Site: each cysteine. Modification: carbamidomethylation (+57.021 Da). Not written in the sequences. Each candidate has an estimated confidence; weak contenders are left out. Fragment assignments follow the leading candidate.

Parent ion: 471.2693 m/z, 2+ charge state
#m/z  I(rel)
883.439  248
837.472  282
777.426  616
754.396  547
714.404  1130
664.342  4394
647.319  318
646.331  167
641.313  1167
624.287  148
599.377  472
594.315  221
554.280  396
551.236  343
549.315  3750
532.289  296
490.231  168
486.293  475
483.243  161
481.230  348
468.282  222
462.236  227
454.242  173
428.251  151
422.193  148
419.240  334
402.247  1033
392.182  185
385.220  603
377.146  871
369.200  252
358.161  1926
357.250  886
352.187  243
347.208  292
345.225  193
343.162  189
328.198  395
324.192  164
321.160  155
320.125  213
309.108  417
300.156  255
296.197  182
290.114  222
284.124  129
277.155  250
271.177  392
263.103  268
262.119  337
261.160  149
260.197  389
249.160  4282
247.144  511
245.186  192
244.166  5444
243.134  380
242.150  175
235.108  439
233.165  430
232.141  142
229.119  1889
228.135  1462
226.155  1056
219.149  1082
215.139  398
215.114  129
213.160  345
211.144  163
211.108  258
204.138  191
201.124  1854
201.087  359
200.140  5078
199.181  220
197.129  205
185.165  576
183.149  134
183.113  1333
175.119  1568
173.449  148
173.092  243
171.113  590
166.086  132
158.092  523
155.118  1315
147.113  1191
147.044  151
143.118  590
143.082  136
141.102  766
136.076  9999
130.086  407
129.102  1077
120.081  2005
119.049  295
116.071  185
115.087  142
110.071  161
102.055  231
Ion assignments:
| m/z | ion |
|---|---|
| 102.055 | imm E |
| 129.102 | y1-H2O |
| 130.086 | y1-NH3 |
| 147.113 | y1 |
| 200.140 | a2 |
| 211.108 | b2-NH3 |
| 226.155 | y2-H2O |
| 228.135 | b2 |
| 244.166 | y2 |
| 343.162 | b3 |
| 357.250 | y3 |
| 358.161 | internal DIE |
| 468.282 | y4-H2O |
| 486.293 | y4 |
| 599.377 | y5 |
| 714.404 | y6 |
Peptide call: NIDIELPK 0.99
Modified residues: none; Formula: C42H72N10O14; Theoretical neutral mass: 940.5229 Da; Error: +1.2 ppm; Intensity explained: 28%; Bond coverage: 6 of 7; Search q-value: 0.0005; Source protein: UvrABC system protein A (uvrA, D5RCJ7); Species: Fusobacterium nucleatum; Order not shown by the fragments: N1-I2
Further peaks fit a co-eluting peptide: YIDFGGIR/2 at m/z 470.75, with y1 175.119, b2 277.155, y3 345.225, b3 392.182, y4 402.247, y5 549.315, y6 664.342, y7 777.426

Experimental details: Sample organism: Fusobacterium nucleatum subsp. nucleatum ATCC 23726. Sample details: strain: ATCC 23726; material: cells; genome: NZ_CP028109.1. Proteins were proteolysed with trypsin. Note that the data were acquired on Orbitrap Fusion with HCD fragmentation.